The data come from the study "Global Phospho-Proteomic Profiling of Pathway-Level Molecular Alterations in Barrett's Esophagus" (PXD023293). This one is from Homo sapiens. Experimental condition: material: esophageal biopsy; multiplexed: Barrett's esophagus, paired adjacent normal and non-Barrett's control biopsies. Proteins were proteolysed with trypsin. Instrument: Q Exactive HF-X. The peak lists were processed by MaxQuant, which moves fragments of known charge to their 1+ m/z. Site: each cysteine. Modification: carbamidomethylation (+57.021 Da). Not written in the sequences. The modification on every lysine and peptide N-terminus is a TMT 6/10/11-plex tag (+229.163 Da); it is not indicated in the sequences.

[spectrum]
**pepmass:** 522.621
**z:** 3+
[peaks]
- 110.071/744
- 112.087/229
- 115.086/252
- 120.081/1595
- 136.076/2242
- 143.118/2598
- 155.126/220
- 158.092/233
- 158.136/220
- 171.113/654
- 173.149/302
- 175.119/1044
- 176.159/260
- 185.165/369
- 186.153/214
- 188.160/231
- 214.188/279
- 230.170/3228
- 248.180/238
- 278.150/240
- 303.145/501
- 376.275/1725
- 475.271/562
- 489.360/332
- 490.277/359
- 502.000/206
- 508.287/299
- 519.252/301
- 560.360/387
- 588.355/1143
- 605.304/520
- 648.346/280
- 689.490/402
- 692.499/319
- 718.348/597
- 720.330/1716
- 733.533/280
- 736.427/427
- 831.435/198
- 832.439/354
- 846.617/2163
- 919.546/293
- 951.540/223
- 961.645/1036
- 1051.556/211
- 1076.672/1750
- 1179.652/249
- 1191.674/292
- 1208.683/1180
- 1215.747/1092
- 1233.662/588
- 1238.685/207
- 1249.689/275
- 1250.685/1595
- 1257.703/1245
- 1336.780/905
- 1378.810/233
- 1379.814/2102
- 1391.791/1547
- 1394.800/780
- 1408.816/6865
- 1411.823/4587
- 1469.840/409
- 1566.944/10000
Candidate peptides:
1) TGSIFLAQTQDR (good)
Elemental formula: C65[13C]4H113N18[15N]O22; Theoretical neutral mass: 1564.8412 Da; Matched intensity: 15%; Bonds covered: 7 of 11; Protein: Pyruvate dehydrogenase phosphatase regulatory subunit, mitochondrial (PDPR, Q8NCN5); Protein's organism: Homo sapiens
Labelled peaks:
imm R-NH3 112.087
imm F 120.081
y(1)-NH3 158.092
y(1) 175.119
whole tag 230.170
b(3) 475.271
y(4) 519.252
a(4) 560.360
b(4) 588.355
y(6) 718.348
y(7) 831.435
b(7) 919.546